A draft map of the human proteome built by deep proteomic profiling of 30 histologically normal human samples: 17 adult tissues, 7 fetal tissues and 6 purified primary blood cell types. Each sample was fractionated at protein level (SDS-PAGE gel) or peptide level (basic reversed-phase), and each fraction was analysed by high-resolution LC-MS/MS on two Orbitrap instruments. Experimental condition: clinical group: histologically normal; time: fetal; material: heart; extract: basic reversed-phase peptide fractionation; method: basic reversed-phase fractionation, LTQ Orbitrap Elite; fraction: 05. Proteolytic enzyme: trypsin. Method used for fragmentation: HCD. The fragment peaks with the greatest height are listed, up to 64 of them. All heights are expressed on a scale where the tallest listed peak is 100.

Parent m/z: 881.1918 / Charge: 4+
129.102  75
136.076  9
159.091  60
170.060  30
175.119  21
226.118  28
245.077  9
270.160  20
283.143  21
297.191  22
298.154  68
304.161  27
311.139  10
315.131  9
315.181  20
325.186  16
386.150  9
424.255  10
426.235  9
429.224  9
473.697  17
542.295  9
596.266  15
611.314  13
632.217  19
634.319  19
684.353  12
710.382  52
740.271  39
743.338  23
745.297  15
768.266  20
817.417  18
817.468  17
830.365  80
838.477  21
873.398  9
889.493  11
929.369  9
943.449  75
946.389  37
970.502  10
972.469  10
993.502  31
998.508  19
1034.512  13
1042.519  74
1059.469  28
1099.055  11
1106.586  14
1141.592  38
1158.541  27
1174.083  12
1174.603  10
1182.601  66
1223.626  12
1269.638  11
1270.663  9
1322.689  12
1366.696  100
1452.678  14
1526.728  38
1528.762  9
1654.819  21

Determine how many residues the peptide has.
Peptide length = 30 residues.

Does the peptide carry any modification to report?
The answer is yes: carbamidomethylation on C19.

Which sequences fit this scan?
WKNSDEADLVPAKEANVKC[Carbamidomethyl]PQVVISFYEER
Posterior probability: 0.99
Alternative assignments: none

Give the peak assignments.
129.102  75 n/a
136.076  9 imm(Y)
159.091  60 imm(W)
170.060  30 n/a
175.119  21 y1
226.118  28 PQ internal
245.077  9 DE internal
270.160  20 n/a
283.143  21 FY-CO internal
297.191  22 PAK internal
298.154  68 b2-NH3
304.161  27 y2
311.139  10 FY internal
315.131  9 EAN internal
315.181  20 b2
325.186  16 PQV internal
386.150  9 C[Carbamidomethyl]PQ internal
424.255  10 PQVV internal
426.235  9 PAKE internal
429.224  9 b3
473.697  17 b8^2+
542.295  9 n/a
596.266  15 y4
611.314  13 PAKEAN internal
632.217  19 n/a
634.319  19 n/a
684.353  12 n/a
710.382  52 n/a
740.271  39 n/a
743.338  23 y5
745.297  15 n/a
768.266  20 n/a
817.417  18 n/a
817.468  17 n/a
830.365  80 y6
838.477  21 n/a
873.398  9 n/a
889.493  11 n/a
929.369  9 b8-NH3
943.449  75 y7
946.389  37 b8
970.502  10 n/a
972.469  10 n/a
993.502  31 n/a
998.508  19 b18^2+
1034.512  13 y17^2+
1042.519  74 y8
1059.469  28 b9
1099.055  11 n/a
1106.586  14 n/a
1141.592  38 y9
1158.541  27 b10
1174.083  12 y20-NH3^2+
1174.603  10 n/a
1182.601  66 y20^2+
1223.626  12 y21-NH3^2+
1269.638  11 y10
1270.663  9 n/a
1322.689  12 n/a
1366.696  100 y11
1452.678  14 n/a
1526.728  38 y12
1528.762  9 n/a
1654.819  21 n/a